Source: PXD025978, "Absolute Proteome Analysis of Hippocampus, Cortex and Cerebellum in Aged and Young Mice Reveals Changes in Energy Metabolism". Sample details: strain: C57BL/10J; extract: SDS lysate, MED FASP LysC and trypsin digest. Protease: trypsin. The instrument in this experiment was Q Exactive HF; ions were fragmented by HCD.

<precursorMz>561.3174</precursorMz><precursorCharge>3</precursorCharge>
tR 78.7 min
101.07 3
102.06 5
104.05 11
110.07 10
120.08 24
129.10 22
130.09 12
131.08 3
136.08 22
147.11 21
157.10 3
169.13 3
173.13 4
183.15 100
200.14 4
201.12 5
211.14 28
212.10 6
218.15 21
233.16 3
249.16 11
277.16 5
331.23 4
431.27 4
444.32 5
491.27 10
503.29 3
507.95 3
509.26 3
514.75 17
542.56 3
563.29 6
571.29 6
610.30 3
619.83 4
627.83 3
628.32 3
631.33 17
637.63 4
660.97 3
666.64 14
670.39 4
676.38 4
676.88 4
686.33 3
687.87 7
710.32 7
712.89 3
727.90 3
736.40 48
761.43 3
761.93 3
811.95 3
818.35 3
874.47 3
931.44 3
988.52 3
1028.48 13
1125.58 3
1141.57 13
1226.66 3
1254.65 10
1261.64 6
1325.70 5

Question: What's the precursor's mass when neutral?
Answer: The neutral mass is 1680.930 Da, from (m/z − 1.00728) × 3.

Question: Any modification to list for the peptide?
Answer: No, none.

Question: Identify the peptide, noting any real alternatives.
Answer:
1. PIPITEAMRNDIIAK (firm)

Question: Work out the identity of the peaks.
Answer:
147.11: y_1
218.15: y_2
331.23: y_3
444.32: y_4
631.33: y_11++
687.87: y_12++
736.40: y_13++
491.27: y_13+++
211.14: b_2
129.10: y_1-H2O
130.09: y_1-NH3
200.14: y_2-H2O
201.12: y_2-NH3
183.15: a_2
102.06: Imm-E
104.05: Imm-M